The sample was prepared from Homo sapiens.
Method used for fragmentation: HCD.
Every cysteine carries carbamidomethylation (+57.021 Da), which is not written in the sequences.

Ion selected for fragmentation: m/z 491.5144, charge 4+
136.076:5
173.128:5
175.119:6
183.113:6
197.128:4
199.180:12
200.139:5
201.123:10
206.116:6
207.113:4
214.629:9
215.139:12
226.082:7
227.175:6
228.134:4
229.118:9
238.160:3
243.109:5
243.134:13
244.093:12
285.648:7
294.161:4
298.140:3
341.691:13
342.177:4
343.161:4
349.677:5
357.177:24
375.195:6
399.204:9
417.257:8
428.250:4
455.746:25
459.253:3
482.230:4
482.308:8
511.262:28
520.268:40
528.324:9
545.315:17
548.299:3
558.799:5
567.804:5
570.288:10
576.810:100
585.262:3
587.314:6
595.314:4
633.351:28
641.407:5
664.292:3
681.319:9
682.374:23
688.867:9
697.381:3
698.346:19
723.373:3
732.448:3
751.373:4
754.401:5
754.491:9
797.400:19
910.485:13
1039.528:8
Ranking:
1. IDQVNQLLELDHQKRGG (99%)
Modifications: none; Elemental formula: C83H139N27O28; Calculated monoisotopic mass: 1962.0283 Da; Mass error: +0.1 ppm; From protein: COP9 signalosome complex subunit 2 (COPS2, P61201); Protein's organism: Homo sapiens
Annotated peaks:
136.076:5 n/a
173.128:5 n/a
175.119:6 n/a
183.113:6 n/a
197.128:4 n/a
199.180:12 int. LL-CO
200.139:5 int. QV-CO
201.123:10 a2
206.116:6 n/a
207.113:4 n/a
214.629:9 n/a
215.139:12 int. LE-CO
226.082:7 n/a
227.175:6 int. LL
228.134:4 int. QV
229.118:9 b2
238.160:3 n/a
243.109:5 int. NQ
243.134:13 int. LE
244.093:12 int. DQ
285.648:7 n/a
294.161:4 n/a
298.140:3 n/a
341.691:13 y6++
342.177:4 int. QVN
343.161:4 int. DQV
349.677:5 n/a
357.177:24 b3
375.195:6 n/a
399.204:9 y7++
417.257:8 y4
428.250:4 n/a
455.746:25 y8++
459.253:3 n/a
482.230:4 n/a
482.308:8 n/a
511.262:28 y9-H2O++
520.268:40 y9++
528.324:9 n/a
545.315:17 y5
548.299:3 n/a
558.799:5 n/a
567.804:5 y10-H2O++
570.288:10 b5
576.810:100 y10++
585.262:3 n/a
587.314:6 n/a
595.314:4 n/a
633.351:28 y11++
641.407:5 n/a
664.292:3 n/a
681.319:9 b6-NH3
682.374:23 y6
688.867:9 y12-NH3++
697.381:3 y12++
698.346:19 b6
723.373:3 n/a
732.448:3 n/a
751.373:4 n/a
754.401:5 y13++
754.491:9 n/a
797.400:19 y7
910.485:13 y8
1039.528:8 y9